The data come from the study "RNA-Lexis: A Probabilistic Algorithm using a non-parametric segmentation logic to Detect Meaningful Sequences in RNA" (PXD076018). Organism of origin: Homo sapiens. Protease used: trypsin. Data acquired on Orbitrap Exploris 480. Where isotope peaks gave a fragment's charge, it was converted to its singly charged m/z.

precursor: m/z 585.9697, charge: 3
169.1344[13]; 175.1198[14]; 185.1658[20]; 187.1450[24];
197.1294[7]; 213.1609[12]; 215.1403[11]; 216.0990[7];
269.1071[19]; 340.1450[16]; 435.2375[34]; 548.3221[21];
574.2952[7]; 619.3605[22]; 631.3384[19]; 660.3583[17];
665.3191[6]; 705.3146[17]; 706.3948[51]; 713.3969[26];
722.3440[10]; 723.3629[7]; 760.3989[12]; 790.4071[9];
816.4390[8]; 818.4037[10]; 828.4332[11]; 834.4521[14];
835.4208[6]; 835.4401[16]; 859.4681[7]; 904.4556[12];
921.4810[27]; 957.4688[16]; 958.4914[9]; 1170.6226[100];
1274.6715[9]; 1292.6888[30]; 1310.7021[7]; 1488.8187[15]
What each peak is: 175.1198 y1, 435.2375 y3, 548.3221 y4, 619.3605 y5, 706.3948 y6, 834.4521 y7, 921.4810 y8, 660.3583 y12 2+, 269.1071 b2, 340.1450 b3, 665.3191 b6, 722.3440 b7, 835.4208 b8, 816.4390 y7-H2O, 705.3146 b7-NH3, 818.4037 b8-NH3, 904.4556 b9-H2O, 216.0990 internal SQ
Putative peptide: MHAPGK(+43.01)GLSQSALPYR (probable)
Modified residues: carbamylation on K6
Precursor error: -0.8 ppm
Share of listed intensity explained: 45%
Backbone bonds with an ion: 12 of 15
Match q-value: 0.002
Protein match: Small ribosomal subunit protein uS15 (RPS13, P62277)
Precursor neutral mass: 1754.887 Da
Order taken from the database: M1-H2, G5-K6, P14-Y15